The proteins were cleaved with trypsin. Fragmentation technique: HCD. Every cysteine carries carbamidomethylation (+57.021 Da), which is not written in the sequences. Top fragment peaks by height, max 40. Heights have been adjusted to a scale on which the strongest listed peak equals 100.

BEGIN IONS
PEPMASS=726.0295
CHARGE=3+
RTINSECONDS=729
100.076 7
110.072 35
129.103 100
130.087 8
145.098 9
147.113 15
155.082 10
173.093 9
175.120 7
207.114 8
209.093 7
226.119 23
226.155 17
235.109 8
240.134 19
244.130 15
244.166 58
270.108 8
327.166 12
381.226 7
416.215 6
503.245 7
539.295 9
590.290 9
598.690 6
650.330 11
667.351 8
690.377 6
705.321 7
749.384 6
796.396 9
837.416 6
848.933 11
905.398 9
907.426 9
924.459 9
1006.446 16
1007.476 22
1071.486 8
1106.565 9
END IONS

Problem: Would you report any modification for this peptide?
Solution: Yes, record oxidation on M11.

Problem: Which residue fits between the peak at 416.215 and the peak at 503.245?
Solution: Here the gap is 87.030, a match for serine (S) with its residue mass of 87.032.

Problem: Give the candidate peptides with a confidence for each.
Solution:
1. ATDKSFVEKVM(ox)QEQGTHPK	near certain, 99%

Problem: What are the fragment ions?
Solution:
110.072,Imm-H
129.103,y1-H2O
130.087,y1-NH3
145.098,a2
147.113,y1
155.082,b2-H2O
173.093,b2
207.114,int SF-CO
226.155,y2-H2O
235.109,int SF
244.130,int DK
244.166,y2
270.108,b3-H2O
381.226,y3
416.215,b4
503.245,b5
539.295,y5
650.330,y6-NH3
667.351,y6
749.384,b7
796.396,y7
837.416,y14²⁺
907.426,y8-NH3
924.459,y8
1071.486,y9
1106.565,y10-CH4SO

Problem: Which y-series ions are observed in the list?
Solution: y1, y2, y3, y5, y6, y7, y8, y9 and y14.

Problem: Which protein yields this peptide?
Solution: Myosin-9 (MYH9, P35579), residues 537 to 555.

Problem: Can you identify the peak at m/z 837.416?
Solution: Assignment for m/z 837.416: y14²⁺, i.e. the last 14 residues (FVEKVMQEQGTHPK), charge 2+.